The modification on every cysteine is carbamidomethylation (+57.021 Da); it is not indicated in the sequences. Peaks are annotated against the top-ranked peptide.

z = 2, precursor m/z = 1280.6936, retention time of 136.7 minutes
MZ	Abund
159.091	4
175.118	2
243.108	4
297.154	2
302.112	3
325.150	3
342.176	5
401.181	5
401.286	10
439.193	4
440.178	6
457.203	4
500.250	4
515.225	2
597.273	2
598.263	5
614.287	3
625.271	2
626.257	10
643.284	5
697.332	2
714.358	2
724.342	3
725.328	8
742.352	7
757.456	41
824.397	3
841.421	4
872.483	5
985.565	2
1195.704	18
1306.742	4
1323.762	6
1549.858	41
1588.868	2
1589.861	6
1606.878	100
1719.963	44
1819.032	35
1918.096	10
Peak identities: y15+ = 1606.88 | y16+ = 1719.96 | y7+ = 757.46 | y14+ = 1549.86 | y17+ = 1819.03 | y11+ = 1195.70 | b5-NH3+ = 626.26 | y18+ = 1918.10 | y3+ = 401.29 | b6-NH3+ = 725.33 | b6+ = 742.35 | b4-NH3+ = 440.18 | y12+ = 1323.76 | y15-NH3+ = 1589.86 | int. VDW = 401.18 | y8+ = 872.48 | b5+ = 643.28 | b3+ = 342.18 | b4-H2O+ = 439.19 | b4+ = 457.20 | b7+ = 841.42 | b2+ = 243.11 | int. VDWV = 500.25 | imm W = 159.09 | y12-NH3+ = 1306.74 | int. DW = 302.11 | b7-NH3+ = 824.40 | b3-NH3+ = 325.15 | b6-H2O+ = 724.34 | int. NVDW = 515.23 | y15-H2O+ = 1588.87 | b5-H2O+ = 625.27 | y1+ = 175.12 | a6+ = 714.36 | y9+ = 985.57
Peptide call: QNVDWVVIGPEQPLIDGLADILR
Estimated confidence: 0.99
Competing matches: nothing close
PTMs: none | Chemical formula: C116H186N30O35 | Precursor mass error: +1.2 ppm | Matched intensity: 97% | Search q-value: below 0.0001 | Organism: Staphylococcus aureus | Precursor neutral mass: 2559.373 Da

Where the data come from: This one is from Staphylococcus aureus. Digestion enzyme: trypsin. Measured on Orbitrap Fusion Lumos.